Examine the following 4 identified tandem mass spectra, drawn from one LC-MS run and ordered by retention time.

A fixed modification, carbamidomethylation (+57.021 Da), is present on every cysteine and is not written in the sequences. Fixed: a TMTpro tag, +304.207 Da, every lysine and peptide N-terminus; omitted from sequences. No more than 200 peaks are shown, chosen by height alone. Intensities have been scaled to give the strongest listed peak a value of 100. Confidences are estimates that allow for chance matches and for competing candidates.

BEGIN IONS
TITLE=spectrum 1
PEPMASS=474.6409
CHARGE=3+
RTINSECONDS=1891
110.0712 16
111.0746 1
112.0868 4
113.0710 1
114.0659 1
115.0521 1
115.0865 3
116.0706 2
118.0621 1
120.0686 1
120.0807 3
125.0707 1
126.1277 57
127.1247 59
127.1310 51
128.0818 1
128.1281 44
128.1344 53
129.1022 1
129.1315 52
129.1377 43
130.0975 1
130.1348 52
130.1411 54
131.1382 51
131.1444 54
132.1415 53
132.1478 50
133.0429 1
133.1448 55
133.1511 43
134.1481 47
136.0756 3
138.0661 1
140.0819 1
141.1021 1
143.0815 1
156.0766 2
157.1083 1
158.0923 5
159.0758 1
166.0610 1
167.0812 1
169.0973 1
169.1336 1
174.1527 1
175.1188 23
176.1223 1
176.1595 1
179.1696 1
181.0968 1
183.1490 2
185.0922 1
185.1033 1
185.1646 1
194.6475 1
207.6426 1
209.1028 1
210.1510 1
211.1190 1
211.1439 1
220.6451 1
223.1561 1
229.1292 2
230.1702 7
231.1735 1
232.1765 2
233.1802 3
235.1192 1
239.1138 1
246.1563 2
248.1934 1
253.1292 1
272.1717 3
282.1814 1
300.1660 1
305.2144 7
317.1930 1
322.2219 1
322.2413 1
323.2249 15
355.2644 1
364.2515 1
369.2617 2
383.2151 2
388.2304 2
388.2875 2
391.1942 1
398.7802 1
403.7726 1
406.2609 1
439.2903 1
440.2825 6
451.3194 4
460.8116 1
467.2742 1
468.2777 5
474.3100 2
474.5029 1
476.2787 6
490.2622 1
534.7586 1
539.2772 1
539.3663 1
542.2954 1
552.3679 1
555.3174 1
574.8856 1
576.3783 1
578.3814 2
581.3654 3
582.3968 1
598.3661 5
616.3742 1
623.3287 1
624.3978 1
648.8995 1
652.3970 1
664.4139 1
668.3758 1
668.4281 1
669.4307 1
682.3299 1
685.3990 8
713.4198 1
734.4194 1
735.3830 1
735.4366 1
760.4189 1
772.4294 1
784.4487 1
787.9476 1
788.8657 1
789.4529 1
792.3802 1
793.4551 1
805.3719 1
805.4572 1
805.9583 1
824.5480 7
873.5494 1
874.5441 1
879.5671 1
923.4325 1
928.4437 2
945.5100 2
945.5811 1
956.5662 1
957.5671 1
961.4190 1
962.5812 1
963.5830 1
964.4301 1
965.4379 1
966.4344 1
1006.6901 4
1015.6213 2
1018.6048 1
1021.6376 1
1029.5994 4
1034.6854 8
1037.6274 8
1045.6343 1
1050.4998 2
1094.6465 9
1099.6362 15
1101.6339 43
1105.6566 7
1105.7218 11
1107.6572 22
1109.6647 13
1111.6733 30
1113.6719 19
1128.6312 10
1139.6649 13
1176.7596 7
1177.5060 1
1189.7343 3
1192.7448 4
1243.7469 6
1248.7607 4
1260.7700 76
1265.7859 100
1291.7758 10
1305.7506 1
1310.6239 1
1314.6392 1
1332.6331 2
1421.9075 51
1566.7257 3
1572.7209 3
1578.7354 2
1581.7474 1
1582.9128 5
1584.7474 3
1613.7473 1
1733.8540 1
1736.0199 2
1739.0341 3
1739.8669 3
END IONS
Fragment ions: 175.1188 y1 +R, 246.1563 y2 +A, 317.1930 y3 +A, 388.2304 y4 +A, 598.3661 y6 +PI, 685.3990 y7 +S, 369.2617 b1^2+ +K, 824.5480 b2 +S, 1034.6854 b4 +PI, 1105.7218 b5 +A, 1176.7596 b6 +A, 624.3978 b7^2+ +A, 157.1083 y1-H2O, 158.0923 y1-NH3, 229.1292 y2-NH3, 300.1660 y3-NH3, 668.3758 y7-NH3, 403.7726 b2-H2O^2+, 1006.6901 a4, 1421.9075 precursor, 112.0868 imm(R-NH3), 305.2144 cleaved tag, 126.1277 reporter ion, 127.1247 reporter ion, 127.1310 reporter ion, 128.1281 reporter ion, 128.1344 reporter ion, 129.1315 reporter ion, 129.1377 reporter ion, 130.1348 reporter ion, 130.1411 reporter ion, 131.1382 reporter ion, 131.1444 reporter ion, 132.1415 reporter ion, 132.1478 reporter ion, 133.1448 reporter ion, 133.1511 reporter ion, 134.1481 reporter ion, 176.1223 y1 isotope
Putative peptide: KSPIAAAR [very likely]
Molecular formula: C51[13C]14H114N14[15N]4O16
Bonds covered: 6 of 7

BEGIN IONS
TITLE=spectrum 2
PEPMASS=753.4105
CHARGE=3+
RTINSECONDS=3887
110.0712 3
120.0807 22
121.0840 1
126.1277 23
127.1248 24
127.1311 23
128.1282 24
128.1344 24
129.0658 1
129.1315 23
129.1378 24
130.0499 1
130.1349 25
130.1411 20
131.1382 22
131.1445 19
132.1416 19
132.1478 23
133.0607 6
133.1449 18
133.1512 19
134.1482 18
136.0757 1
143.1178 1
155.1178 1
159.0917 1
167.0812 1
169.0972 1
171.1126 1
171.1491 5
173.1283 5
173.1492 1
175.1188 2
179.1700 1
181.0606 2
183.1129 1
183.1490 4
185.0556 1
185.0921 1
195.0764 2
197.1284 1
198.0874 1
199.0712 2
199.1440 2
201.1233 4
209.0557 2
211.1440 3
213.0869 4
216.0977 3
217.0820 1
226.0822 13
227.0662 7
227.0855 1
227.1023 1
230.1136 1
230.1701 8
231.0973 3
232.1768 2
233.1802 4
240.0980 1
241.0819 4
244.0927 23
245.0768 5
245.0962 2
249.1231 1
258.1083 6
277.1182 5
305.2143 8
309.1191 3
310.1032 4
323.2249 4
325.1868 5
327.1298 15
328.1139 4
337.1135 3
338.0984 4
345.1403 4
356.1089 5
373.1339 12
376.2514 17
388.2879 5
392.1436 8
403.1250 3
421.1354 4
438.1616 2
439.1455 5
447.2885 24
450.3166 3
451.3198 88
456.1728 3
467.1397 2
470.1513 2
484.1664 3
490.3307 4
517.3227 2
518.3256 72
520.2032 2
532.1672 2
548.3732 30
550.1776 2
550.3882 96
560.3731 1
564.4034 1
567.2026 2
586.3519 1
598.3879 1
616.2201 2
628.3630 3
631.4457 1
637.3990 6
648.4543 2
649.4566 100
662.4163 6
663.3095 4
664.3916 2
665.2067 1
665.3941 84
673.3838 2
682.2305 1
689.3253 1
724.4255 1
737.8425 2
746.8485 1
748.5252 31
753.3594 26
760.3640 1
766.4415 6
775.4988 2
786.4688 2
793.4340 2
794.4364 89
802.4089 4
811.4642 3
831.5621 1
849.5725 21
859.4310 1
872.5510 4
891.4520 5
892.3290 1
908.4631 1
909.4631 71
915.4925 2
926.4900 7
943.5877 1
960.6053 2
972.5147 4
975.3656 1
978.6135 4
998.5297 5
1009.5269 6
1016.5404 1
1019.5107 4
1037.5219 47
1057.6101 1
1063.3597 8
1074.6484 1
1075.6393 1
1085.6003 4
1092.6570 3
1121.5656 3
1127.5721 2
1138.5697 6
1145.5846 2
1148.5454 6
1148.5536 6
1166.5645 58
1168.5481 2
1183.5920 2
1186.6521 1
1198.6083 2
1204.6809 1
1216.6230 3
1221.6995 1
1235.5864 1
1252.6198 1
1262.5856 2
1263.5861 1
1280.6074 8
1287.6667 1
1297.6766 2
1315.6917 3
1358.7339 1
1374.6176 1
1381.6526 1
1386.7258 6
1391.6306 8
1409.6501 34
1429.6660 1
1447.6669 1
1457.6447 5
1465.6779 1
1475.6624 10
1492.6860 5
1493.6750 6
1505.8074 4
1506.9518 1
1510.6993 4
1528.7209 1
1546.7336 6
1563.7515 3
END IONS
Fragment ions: 451.3198 y1 +K, 550.3882 y2 +V, 649.4566 y3 +V, 748.5252 y4 +V, 849.5725 y5 +T, 978.6135 y6 +E, 1092.6570 y7 +N, 1221.6995 y8 +E, 376.2514 b1 +A, 447.2885 b2 +A, 518.3256 b3 +A, 665.3941 b4 +F, 794.4364 b5 +E, 909.4631 b6 +D, 1037.5219 b7 +Q, 1166.5645 b8 +E, 1280.6074 b9 +N, 1409.6501 b10 +E, 1510.6993 b11 +T, 631.4457 y3-H2O, 831.5621 y5-H2O, 960.6053 y6-H2O, 1074.6484 y7-H2O, 1075.6393 y7-NH3, 1204.6809 y8-NH3, 891.4520 b6-H2O, 1019.5107 b7-H2O, 1148.5536 b8-H2O, 1262.5856 b9-H2O, 1391.6306 b10-H2O, 1492.6860 b11-H2O, 1493.6750 b11-NH3, 490.3307 a3, 637.3990 a4, 766.4415 a5, 1009.5269 a7, 1138.5697 a8, 1252.6198 a9, 1381.6526 a10, 171.1491 internal-VV-CO, 173.1283 internal-TV-CO, 183.1129 internal-TV-H2O, 199.1440 internal-VV, 201.1233 internal-TV, 213.0869 internal-ET-H2O, 216.0977 internal-DQ-CO, 217.0820 internal-ED-CO, 227.0662 internal-ED-H2O, 230.1136 internal-QE-CO, 231.0973 internal-ET, 240.0980 internal-QE-H2O, 244.0927 internal-DQ, 245.0768 internal-ED, 249.1231 internal-FE-CO, 258.1083 internal-QE, 277.1182 internal-FE, 327.1298 internal-NET-H2O, 345.1403 internal-NET, 373.1339 internal-EDQ, 392.1436 internal-FED, 520.2032 internal-FEDQ, 120.0807 imm(F), 305.2143 cleaved tag, 126.1277 reporter ion, 127.1248 reporter ion, 127.1311 reporter ion, 128.1282 reporter ion, 128.1344 reporter ion, 129.1315 reporter ion, 129.1378 reporter ion, 130.1349 reporter ion, 130.1411 reporter ion, 131.1382 reporter ion, 131.1445 reporter ion, 132.1416 reporter ion, 132.1478 reporter ion, 133.1449 reporter ion, 133.1512 reporter ion, 134.1482 reporter ion, 121.0840 imm(F) isotope, 245.0962 internal-DQ isotope, 1263.5861 b9-H2O isotope
Putative peptide: AAAFEDQENETVVVK [near certain]
Molecular formula: C87[13C]14H162N20[15N]4O33
Bonds covered: 14 of 14

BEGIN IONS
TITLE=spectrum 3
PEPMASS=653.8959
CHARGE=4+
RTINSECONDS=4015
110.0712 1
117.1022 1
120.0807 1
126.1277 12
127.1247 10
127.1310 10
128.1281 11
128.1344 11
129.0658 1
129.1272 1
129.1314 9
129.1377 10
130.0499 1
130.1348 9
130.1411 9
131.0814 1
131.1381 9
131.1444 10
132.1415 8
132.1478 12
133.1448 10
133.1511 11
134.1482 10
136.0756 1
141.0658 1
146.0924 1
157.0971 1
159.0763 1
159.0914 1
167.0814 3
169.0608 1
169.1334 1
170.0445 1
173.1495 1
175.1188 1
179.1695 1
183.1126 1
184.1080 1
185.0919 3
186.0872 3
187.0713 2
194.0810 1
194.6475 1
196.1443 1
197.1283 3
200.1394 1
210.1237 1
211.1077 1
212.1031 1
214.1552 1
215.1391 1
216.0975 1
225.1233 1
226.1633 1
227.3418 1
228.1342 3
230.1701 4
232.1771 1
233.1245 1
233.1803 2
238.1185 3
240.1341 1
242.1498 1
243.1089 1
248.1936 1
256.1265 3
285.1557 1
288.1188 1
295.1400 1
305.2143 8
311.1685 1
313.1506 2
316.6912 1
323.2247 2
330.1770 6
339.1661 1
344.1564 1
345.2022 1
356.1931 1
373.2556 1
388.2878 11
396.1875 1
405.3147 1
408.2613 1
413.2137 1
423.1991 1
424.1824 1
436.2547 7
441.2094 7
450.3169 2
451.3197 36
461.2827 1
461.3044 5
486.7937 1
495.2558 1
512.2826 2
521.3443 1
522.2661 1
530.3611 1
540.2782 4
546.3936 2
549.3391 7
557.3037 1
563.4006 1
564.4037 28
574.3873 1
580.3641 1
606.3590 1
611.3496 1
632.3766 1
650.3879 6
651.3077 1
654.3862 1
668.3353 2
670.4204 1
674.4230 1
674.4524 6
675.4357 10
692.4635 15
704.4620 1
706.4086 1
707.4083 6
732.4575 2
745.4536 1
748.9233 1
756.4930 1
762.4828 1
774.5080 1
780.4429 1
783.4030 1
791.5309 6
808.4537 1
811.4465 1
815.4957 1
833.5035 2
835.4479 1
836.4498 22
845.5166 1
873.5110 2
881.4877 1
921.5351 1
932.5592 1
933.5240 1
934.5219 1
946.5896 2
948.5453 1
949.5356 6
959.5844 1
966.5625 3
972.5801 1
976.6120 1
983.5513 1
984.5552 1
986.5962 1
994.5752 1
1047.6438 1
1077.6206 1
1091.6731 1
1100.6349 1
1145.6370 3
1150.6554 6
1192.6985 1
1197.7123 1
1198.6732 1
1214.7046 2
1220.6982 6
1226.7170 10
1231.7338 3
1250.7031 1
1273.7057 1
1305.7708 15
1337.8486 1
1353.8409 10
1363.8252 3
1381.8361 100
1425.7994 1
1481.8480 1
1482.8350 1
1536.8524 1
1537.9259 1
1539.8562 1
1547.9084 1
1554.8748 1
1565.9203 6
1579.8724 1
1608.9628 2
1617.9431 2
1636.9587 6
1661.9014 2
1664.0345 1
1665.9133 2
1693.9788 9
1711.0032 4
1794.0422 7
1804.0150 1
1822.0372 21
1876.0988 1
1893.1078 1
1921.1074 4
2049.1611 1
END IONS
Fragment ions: 451.3197 y1 +K, 226.1633 y1^2+, 564.4037 y2 +L, 692.4635 y3 +Q, 791.5309 y4 +V, 976.6120 y6 +GQ, 1047.6438 y7 +A, 1231.7338 y9 +PS, 1664.0345 y10 +K, 436.2547 b1 +M, 549.3391 b2 +I, 650.3879 b3 +T, 707.4083 b4 +G, 836.4498 b5 +E, 949.5356 b6 +I, 1381.8361 b7 +K, 1565.9203 b9 +PS, 1636.9587 b10 +A, 1693.9788 b11 +G, 1822.0372 b12 +Q, 1921.1074 b13 +V, 2049.1611 b14 +Q, 546.3936 y2-H2O, 674.4524 y3-H2O, 675.4357 y3-NH3, 774.5080 y4-NH3, 959.5844 y6-NH3, 1214.7046 y9-NH3, 632.3766 b3-H2O, 1363.8252 b7-H2O, 1547.9084 b9-H2O, 1804.0150 b12-H2O, 408.2613 a1, 521.3443 a2, 808.4537 a5, 921.5351 a6, 1353.8409 a7, 1537.9259 a9, 1608.9628 a10, 1794.0422 a12, 1893.1078 a13, 129.0658 internal-AG, 131.0814 internal-TG-CO, 141.0658 internal-TG-H2O, 157.0971 internal-PS-CO, 159.0763 internal-TG, 167.0814 internal-PS-H2O, 169.0608 internal-GE-H2O, 185.0919 internal-PS, 186.0872 internal-GQ, 187.0713 internal-GE, 197.1283 internal-IT-H2O, 200.1394 internal-QV-CO, 214.1552 internal-QL-CO, 215.1391 internal-IT, 216.0975 internal-SAG, 228.1342 internal-QV, 242.1498 internal-QL, 285.1557 internal-GQV, 288.1188 internal-TGE, 313.1506 internal-PSAG, 344.1564 internal-SAGQ, 356.1931 internal-QVQ, 413.2137 internal-GQVQ, 441.2094 internal-PSAGQ, 530.3611 internal-KP, 540.2782 internal-PSAGQV, 732.4575 internal-GEIK, 305.2143 cleaved tag, 126.1277 reporter ion, 127.1247 reporter ion, 127.1310 reporter ion, 128.1281 reporter ion, 128.1344 reporter ion, 129.1272 reporter ion, 129.1314 reporter ion, 129.1377 reporter ion, 130.1348 reporter ion, 130.1411 reporter ion, 131.1381 reporter ion, 131.1444 reporter ion, 132.1415 reporter ion, 132.1478 reporter ion, 133.1448 reporter ion, 133.1511 reporter ion, 134.1482 reporter ion
Putative peptide: MITGEIKPSAGQVQLK [near certain]
Molecular formula: C98[13C]21H205N23[15N]6O32S
Bonds covered: 14 of 15

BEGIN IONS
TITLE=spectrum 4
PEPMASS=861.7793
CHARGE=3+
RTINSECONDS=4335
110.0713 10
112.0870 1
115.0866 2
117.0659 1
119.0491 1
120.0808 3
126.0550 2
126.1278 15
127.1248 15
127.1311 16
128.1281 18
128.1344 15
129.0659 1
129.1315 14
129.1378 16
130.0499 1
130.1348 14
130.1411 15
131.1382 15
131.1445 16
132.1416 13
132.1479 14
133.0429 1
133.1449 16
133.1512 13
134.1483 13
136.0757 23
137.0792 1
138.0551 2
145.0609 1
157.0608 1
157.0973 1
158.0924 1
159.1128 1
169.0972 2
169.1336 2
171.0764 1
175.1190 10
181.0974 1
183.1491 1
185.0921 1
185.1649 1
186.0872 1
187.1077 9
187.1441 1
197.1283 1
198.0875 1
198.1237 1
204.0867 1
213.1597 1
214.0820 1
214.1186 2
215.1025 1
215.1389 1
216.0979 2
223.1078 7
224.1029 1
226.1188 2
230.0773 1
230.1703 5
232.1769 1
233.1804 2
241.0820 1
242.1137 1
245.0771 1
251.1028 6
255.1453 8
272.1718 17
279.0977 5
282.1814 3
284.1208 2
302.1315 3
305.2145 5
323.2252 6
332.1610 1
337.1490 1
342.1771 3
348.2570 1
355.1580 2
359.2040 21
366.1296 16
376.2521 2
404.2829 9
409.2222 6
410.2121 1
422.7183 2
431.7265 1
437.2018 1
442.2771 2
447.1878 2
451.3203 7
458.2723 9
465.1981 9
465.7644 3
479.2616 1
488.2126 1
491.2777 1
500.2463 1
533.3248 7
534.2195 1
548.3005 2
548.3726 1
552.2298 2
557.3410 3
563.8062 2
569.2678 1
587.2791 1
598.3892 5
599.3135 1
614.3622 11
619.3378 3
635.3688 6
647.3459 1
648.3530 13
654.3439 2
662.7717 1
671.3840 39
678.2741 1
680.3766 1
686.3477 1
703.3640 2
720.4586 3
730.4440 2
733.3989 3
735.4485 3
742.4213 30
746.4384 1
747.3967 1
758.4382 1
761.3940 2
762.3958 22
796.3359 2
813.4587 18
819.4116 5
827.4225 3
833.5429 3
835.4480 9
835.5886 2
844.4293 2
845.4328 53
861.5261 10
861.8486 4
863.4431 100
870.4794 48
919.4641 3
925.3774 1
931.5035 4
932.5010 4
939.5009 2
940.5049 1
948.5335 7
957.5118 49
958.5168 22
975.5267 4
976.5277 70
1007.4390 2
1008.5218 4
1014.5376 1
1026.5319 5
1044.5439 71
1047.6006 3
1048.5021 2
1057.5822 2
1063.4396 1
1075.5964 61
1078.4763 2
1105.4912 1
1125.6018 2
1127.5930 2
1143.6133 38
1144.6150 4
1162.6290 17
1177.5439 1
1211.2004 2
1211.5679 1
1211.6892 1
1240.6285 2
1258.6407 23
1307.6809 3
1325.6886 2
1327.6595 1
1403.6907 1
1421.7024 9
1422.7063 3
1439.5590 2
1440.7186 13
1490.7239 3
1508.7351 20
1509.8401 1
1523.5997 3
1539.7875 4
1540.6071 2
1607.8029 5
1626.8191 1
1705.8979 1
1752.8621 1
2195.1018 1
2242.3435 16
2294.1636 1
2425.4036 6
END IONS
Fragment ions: 175.1190 y1 +R, 272.1718 y2 +P, 359.2040 y3 +S, 458.2723 y4 +V, 557.3410 y5 +V, 614.3622 y6 +G, 671.3840 y7 +G, 742.4213 y8 +A, 813.4587 y9 +A, 870.4794 y10 +G, 957.5118 y11 +S, 479.2616 y11^2+, 1044.5439 y12 +S, 1143.6133 y13 +V, 1258.6407 y14 +D, 1421.7024 y15 +Y, 1508.7351 y16 +S, 1607.8029 y17 +V, 404.2829 b1 +V, 533.3248 b2 +E, 648.3530 b3 +D, 762.3958 b4 +N, 863.4431 b5 +T, 976.5277 b6 +L, 1075.5964 b7 +V, 1162.6290 b8 +S, 1325.6886 b9 +Y, 1440.7186 b10 +D, 1539.7875 b11 +V, 1626.8191 b12 +S, 158.0924 y1-NH3, 255.1453 y2-NH3, 342.1771 y3-NH3, 939.5009 y11-H2O, 1026.5319 y12-H2O, 1125.6018 y13-H2O, 1240.6285 y14-H2O, 1403.6907 y15-H2O, 1490.7239 y16-H2O, 845.4328 b5-H2O, 1057.5822 b7-H2O, 1307.6809 b9-H2O, 1752.8621 b14-H2O, 2294.1636 b21-H2O, 835.4480 a5, 948.5335 a6, 1047.6006 a7, 117.0659 internal-SG-CO, 129.0659 internal-GA, 145.0609 internal-SG, 157.0973 internal-GV, 159.1128 internal-VS-CO, 169.0972 internal-VS-H2O, 185.0921 internal-SP, 185.1649 internal-LV-CO, 186.0872 internal-AGG, 187.1077 internal-VS, 187.1441 internal-TL-CO, 197.1283 internal-TL-H2O, 198.0875 internal-NT-H2O, 213.1597 internal-LV, 214.1186 internal-GGV, 215.1025 internal-DV, 215.1389 internal-TL, 216.0979 internal-NT, 223.1078 internal-SY-CO, 230.0773 internal-DN, 245.0771 internal-ED, 251.1028 internal-SY, 279.0977 internal-YD, 366.1296 internal-SYD, 465.1981 internal-VSYD, 112.0870 imm(R-NH3), 136.0757 imm(Y), 305.2145 cleaved tag, 126.1278 reporter ion, 127.1248 reporter ion, 127.1311 reporter ion, 128.1281 reporter ion, 128.1344 reporter ion, 129.1315 reporter ion, 129.1378 reporter ion, 130.1348 reporter ion, 130.1411 reporter ion, 131.1382 reporter ion, 131.1445 reporter ion, 132.1416 reporter ion, 132.1479 reporter ion, 133.1449 reporter ion, 133.1512 reporter ion, 134.1483 reporter ion, 137.0792 imm(Y) isotope, 940.5049 y11-H2O isotope, 958.5168 y11 isotope, 1144.6150 y13 isotope, 1422.7063 y15 isotope
Putative peptide: VEDNTLVSYDVSSGAAGGVVSPR [near certain]
Molecular formula: C104[13C]7H180N28[15N]2O40
Bonds covered: 22 of 22

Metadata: The material is from Rattus norvegicus. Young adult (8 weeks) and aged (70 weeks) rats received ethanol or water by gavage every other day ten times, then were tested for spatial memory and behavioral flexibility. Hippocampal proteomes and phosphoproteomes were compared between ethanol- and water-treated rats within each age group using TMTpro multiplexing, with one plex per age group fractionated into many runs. The sample: material: hippocampus; time: young adult (8 weeks old at start); tmt mix: ethanol gavage and water gavage rats; fraction: 16. Digestion enzyme: trypsin. The mass spectrometer was Q Exactive HF.